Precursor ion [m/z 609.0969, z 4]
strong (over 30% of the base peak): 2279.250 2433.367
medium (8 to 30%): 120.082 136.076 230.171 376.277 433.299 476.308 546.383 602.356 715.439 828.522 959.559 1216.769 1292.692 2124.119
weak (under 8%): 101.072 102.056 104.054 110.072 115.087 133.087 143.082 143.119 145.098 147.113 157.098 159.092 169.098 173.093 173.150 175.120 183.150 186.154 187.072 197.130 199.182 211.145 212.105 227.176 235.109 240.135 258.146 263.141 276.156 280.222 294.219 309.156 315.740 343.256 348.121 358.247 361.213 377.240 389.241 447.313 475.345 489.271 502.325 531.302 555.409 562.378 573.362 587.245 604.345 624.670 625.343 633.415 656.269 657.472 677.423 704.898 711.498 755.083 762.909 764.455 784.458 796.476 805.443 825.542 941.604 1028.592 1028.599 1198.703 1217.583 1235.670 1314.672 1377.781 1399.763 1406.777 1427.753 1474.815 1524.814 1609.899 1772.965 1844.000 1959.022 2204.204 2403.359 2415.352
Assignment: no confident match
Measured neutral mass: 2432.358 Da

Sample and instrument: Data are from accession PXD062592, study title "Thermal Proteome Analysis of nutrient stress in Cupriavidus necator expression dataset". Material from Cupriavidus necator H16 was analysed. Recorded for this sample: strain: H16; material: cells. The enzyme used for digestion was trypsin. Source instrument: Q Exactive. Multiply charged fragments may be listed at their singly charged m/z, since the data were charge-deconvoluted.